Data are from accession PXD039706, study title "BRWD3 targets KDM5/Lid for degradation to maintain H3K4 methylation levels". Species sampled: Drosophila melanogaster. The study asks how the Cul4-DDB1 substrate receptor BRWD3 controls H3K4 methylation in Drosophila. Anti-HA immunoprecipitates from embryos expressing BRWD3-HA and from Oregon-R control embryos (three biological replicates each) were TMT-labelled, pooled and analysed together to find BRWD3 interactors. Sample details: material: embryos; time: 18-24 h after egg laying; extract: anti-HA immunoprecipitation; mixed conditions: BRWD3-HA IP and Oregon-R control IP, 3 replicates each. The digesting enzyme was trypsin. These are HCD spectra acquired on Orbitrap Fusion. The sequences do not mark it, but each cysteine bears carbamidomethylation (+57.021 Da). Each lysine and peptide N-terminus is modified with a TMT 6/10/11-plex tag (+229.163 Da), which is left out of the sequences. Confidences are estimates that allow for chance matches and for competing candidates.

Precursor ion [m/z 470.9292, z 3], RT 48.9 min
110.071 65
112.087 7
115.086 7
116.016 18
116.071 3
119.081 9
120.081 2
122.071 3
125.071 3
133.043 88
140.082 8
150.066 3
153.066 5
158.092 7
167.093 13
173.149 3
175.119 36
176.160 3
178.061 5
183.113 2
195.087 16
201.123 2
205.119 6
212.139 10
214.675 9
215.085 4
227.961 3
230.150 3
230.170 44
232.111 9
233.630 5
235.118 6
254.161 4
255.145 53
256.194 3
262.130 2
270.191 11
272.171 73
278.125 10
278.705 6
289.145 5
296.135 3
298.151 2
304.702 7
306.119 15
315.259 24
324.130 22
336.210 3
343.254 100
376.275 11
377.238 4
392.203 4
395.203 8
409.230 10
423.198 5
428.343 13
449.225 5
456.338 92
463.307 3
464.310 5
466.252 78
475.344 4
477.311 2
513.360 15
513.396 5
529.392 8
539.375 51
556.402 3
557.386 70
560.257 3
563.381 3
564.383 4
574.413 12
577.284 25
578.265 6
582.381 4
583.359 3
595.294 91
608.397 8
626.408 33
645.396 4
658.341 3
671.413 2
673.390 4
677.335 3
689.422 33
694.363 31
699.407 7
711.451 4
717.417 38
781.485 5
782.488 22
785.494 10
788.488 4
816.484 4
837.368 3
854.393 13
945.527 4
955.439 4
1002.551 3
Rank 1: LITCVEGHPR [0.99]
Modified residues: only the fixed ones
Theoretical neutral mass: 1409.7652 Da
Intensity explained: 78%
Backbone bonds with an ion: 9 of 9
Protein match: LD20793p (PeriA, O17452)
Organism: Drosophila melanogaster
Precursor neutral mass: 1409.766 Da
Stretches of unproven order: none
Labelled peaks: {"110.071": "immonium H", "112.087": "immonium R-NH3", "133.043": "immonium C(cam)", "158.092": "y1-NH3", "167.093": "int. GH-CO", "175.119": "y1", "195.087": "int. GH", "205.119": "y3++", "230.170": "cleaved tag", "233.630": "y4++", "235.118": "int. HP", "254.161": "y2-H2O", "255.145": "y2-NH3", "272.171": "y2", "289.145": "y5-H2O++", "298.151": "y5++", "306.119": "int. EGH-H2O", "315.259": "a1", "324.130": "int. EGH", "343.254": "b1", "392.203": "y3-NH3", "409.230": "y3", "423.198": "int. VEGH", "428.343": "a2", "449.225": "y4-NH3", "456.338": "b2", "466.252": "y4", "529.392": "a3", "539.375": "b3-H2O", "557.386": "b3", "577.284": "y5-H2O", "578.265": "y5-NH3", "595.294": "y5", "677.335": "y6-NH3", "689.422": "a4", "694.363": "y6", "699.407": "b4-H2O", "717.417": "b4", "788.488": "a5", "816.484": "b5", "837.368": "y7-NH3", "854.393": "y7", "945.527": "b6", "955.439": "y8", "1002.551": "b7"}